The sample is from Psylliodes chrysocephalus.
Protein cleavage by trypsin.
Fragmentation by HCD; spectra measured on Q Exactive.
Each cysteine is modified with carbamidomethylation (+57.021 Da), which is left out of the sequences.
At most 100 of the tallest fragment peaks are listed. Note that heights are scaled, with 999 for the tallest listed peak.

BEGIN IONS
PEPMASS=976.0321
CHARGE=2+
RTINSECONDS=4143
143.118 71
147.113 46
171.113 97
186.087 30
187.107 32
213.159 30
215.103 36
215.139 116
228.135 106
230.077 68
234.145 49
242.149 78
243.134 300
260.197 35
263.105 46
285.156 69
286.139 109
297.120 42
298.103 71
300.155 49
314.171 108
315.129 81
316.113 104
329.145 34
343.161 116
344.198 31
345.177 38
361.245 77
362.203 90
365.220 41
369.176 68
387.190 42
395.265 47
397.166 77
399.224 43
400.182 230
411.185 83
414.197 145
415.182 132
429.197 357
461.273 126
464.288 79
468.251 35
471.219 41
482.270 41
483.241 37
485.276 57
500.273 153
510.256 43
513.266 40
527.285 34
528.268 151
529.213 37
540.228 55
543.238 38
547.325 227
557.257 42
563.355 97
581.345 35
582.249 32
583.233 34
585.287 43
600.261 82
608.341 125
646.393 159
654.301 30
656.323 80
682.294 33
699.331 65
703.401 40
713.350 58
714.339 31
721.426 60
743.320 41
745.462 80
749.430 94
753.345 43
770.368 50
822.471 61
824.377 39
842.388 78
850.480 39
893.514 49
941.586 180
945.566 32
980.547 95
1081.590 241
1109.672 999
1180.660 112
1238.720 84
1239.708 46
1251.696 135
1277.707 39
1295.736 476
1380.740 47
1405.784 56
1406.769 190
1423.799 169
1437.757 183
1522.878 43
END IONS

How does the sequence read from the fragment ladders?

Precursor m/z 976.0321 at 2+ works out to 1950.050 Da neutral mass.

y fragments, read from the C-terminus, starting with one water and one proton (19.018):
y1 147.113: +128.095 = K
y2 260.197: +113.084 = L/I
y3 361.245: +101.048 = T
y4 547.325: +186.080 = W
y5 646.393: +99.068 = V
y6 745.462: +99.069 = V
y8 941.586: +196.124 = a mass that would fit P + V
y10 1109.672: +168.086 = a mass that would fit A + P
y11 1238.720: +129.048 = E
y12 1295.736: +57.016 = G
y13 1423.799: +128.063 = Q
y14 1522.878: +99.079 = V
From the last y ion to the whole peptide (MH+): 428.18 = a stretch that the mass alone does not identify

b ladder as read from the N-terminus, with a proton (1.007) as the base:
b2 243.134: +242.127 = a mass that would fit E + L/I, or K + N
b3 314.171: +71.037 = A
b4 429.197: +115.026 = D
b5 528.268: +99.071 = V
b6 656.323: +128.055 = Q
b7 713.350: +57.027 = G
b8 842.388: +129.038 = E

Reading, N- to C-terminus: {242.127}ADVQGE{168.086}{196.124}VVWTLK (unresolved stretches are given as masses). Mass does not tell L from I, so L stands for either.

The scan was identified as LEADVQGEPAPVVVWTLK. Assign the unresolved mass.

242.127 Da is LE, whose residues add up to 242.127.
168.086 Da is PA, whose residues add up to 168.090.
196.124 Da is PV, whose residues add up to 196.121.
Its calculated mass is 1950.046 Da, and the precursor gives 1950.050.

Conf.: 99%
What each peak is: 147.113 y_1, 260.197 y_2, 361.245 y_3, 547.325 y_4, 646.393 y_5, 745.462 y_6, 941.586 y_8, 1109.672 y_10, 1238.720 y_11, 1295.736 y_12, 1423.799 y_13, 1522.878 y_14, 243.134 b_2, 314.171 b_3, 429.197 b_4, 528.268 b_5, 656.323 b_6, 713.350 b_7, 842.388 b_8, 1405.784 y_13-H2O, 1406.769 y_13-NH3, 703.401 y_13-H2O++, 411.185 b_4-H2O, 510.256 b_5-H2O, 824.377 b_8-H2O, 215.139 a_2, 500.273 a_5, 186.087 int. QG, 187.107 int. DV-CO, 215.103 int. DV, 228.135 int. VQ, 285.156 int. VQG, 286.139 int. ADV, 297.120 int. QGE-H2O, 298.103 int. EAD-H2O, 315.129 int. QGE, 316.113 int. EAD, 343.161 int. DVQ, 365.220 int. PAPV, 395.265 int. PVVV, 400.182 int. DVQG, 414.197 int. ADVQ, 415.182 int. EADV, 464.288 int. PAPVV, 563.355 int. PAPVVV, 581.345 int. PVVVW